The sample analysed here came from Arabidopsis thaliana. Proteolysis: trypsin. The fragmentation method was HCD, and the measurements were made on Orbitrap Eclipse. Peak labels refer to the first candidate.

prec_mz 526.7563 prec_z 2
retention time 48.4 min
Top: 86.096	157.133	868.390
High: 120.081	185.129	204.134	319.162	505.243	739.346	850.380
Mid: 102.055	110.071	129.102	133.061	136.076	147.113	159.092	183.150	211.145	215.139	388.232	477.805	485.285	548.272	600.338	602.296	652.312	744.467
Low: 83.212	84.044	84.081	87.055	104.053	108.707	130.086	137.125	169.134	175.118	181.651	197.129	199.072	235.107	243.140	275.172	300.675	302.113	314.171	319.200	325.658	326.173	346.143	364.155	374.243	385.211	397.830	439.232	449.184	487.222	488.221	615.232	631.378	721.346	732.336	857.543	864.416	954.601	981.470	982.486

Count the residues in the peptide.
9 residues in total.

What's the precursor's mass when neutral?
A neutral mass of 1051.498 Da follows from (m/z − 1.00728) × 2.

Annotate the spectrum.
[(147.113, "y1"), (204.134, "y2"), (319.162, "y3"), (505.243, "y4"), (652.312, "y5"), (739.346, "y6"), (868.390, "y7"), (981.470, "y8"), (185.129, "b2"), (314.171, "b3"), (548.272, "b5"), (129.102, "y1-H2O"), (130.086, "y1-NH3"), (488.221, "y4-NH3"), (850.380, "y7-H2O"), (157.133, "a2"), (235.107, "int SF"), (302.113, "int WD"), (449.184, "int FWD"), (84.044, "immonium E-H2O"), (84.081, "immonium K-NH3"), (86.096, "immonium L/I"), (102.055, "immonium E"), (120.081, "immonium F"), (159.092, "immonium W")]

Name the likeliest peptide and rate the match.
ALESFWDGK
Match probability: 99%

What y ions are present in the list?
y1, y2, y3, y4, y5, y6, y7 and y8.

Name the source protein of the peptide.
5-methyltetrahydropteroyltriglutamate--homocysteine methyltransferase 1 (MS1, O50008), residues 20 to 28; number of other genes with the same peptide: 9.